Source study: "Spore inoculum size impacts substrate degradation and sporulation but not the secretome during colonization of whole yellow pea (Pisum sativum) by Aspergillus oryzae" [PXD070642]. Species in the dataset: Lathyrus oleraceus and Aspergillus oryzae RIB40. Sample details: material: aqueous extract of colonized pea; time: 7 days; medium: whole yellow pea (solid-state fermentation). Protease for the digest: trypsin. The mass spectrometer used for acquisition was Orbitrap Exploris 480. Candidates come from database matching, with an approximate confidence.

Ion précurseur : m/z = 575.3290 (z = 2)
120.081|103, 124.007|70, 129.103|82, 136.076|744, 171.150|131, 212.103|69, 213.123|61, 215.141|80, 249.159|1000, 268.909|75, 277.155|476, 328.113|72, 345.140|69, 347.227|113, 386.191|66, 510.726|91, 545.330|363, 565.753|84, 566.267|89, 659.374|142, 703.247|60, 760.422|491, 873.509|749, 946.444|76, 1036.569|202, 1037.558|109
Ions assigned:
347.227,y3 +LSK
545.330,y5 +PT
659.374,y6 +N
760.422,y7 +T
873.509,y8 +L
1036.569,y9 +Y
277.155,b2 +LY
129.103,y1-H2O
249.159,a2
212.103,internal NP
215.141,internal LT
136.076,Y immonium
First choice: LYLTNPTLSK [0.99]
Formula: C53H88N12O16; Precursor mass error: -0.6 ppm; Matched intensity: 80%; Bond coverage: 6 of 9; Organism: Aspergillus oryzae; Residues the ladder does not order: P6-T7, L8-K10